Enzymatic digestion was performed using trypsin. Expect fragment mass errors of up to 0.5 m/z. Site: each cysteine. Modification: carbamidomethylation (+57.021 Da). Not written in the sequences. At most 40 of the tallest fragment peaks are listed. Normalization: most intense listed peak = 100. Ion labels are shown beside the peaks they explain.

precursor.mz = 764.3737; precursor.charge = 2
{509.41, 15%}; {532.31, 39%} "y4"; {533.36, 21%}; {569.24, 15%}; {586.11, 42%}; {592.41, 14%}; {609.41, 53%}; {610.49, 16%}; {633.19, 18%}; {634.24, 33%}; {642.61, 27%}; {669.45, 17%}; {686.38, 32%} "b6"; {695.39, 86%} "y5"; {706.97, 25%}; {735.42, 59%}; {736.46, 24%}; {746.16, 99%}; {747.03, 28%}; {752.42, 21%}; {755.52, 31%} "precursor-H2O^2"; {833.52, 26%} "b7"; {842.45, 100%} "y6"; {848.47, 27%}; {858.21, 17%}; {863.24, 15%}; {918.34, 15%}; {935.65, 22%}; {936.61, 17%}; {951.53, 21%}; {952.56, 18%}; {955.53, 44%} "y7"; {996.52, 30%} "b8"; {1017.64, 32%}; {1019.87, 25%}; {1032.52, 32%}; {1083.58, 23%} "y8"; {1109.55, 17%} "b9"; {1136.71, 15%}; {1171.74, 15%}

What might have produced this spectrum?
#1 VSEEQLFYLM(ox)SR(+10) (almost certain)

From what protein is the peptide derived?
Iron-sulfur cluster assembly SufBD family protein SAV0846 (SAV0846, Q99VF9), residues 410 to 421.

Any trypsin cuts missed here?
Missed cleavages: none.